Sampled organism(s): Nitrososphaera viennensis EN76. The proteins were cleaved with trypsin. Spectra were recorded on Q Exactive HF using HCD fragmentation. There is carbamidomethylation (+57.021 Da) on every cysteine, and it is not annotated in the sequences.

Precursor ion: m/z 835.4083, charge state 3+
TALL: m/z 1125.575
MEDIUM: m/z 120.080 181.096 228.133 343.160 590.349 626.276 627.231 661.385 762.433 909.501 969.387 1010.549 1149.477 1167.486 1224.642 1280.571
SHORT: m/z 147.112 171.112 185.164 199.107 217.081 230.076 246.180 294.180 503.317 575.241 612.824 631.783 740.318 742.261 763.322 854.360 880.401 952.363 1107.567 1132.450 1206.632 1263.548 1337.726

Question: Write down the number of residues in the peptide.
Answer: It has 24 residues.

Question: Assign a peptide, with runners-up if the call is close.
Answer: INDPDANNDPTLVN(deam)TFTASSAVVK (confident, 99%)

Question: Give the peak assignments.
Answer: 147.11 is y1 | 246.18 is y2 | 503.32 is y5 | 590.35 is y6 | 661.39 is y7 | 762.43 is y8 | 909.50 is y9 | 1010.55 is y10 | 1125.58 is y11 | 1224.64 is y12 | 612.82 is y12^2 | 1337.73 is y13 | 228.13 is b2 | 343.16 is b3 | 626.28 is b6 | 740.32 is b7 | 854.36 is b8 | 969.39 is b9 | 1167.49 is b11 | 1280.57 is b12 | 1107.57 is y11-H2O | 1206.63 is y12-H2O | 952.36 is b9-NH3 | 1149.48 is b11-H2O | 1263.55 is b12-NH3 | 171.11 is AV internal | 181.10 is PT-H2O internal | 199.11 is PT internal | 217.08 is N(deam)T internal | 230.08 is ND internal | 627.23 is PDANND internal | 120.08 is immonium F

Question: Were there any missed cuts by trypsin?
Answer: No, none.